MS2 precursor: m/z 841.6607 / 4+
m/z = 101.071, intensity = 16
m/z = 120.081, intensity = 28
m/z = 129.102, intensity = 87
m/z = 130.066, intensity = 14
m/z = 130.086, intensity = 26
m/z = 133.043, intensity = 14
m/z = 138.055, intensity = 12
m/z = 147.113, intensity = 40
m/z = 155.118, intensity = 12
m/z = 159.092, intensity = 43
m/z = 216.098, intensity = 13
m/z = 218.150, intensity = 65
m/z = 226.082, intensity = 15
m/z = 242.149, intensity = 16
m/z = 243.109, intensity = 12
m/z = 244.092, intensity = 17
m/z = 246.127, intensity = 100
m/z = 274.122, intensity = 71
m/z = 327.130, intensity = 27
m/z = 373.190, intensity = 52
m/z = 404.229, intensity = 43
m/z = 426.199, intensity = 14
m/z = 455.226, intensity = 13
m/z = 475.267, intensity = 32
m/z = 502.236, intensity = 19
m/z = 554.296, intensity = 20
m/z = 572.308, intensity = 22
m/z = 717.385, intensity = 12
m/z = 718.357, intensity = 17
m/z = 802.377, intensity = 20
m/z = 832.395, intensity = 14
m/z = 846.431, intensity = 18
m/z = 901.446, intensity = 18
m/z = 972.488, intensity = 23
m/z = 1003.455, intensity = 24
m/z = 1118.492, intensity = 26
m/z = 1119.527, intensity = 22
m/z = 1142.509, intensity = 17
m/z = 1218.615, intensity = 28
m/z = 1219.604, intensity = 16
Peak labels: immonium Q 101.071, immonium F 120.081, y1-H2O 129.102, y1-NH3 130.086, a1 133.043, y1 147.113, immonium W 159.092, NT internal 216.098, y2 218.150, EN-H2O internal 226.082, LQ internal 242.149, QN internal 243.109, EN internal 244.092, a2 246.127, b2 274.122, y3 404.229, y4 475.267, y9 2+ 502.236, y6 718.357, y7 832.395, y9 1003.455, y10 1118.492
Ranking:
1. C(cam)LAENAGDVAFVKDVTVLQNTDGNNNEAWAK | 90%
PTMs: carbamidomethylation on C1
Matched intensity: 67%
Bond coverage: 9 of 30
Protein match: Lactotransferrin (LTF, P02788)
Protein positions: 553-583
Protein's organism: Homo sapiens
Residues whose order the peaks leave open: C1-L2, A3-T21, G23-N24, N26-E27

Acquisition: Sample: Homo sapiens. The sample: strain: HUVEC (primary human umbilical vein endothelial cells); material: endothelial cells; extract: cytoplasmic protein fraction; treatment: untreated control; method: Q Exactive, data-dependent acquisition, label-free. Proteins were proteolysed with trypsin. Fragmentation by HCD.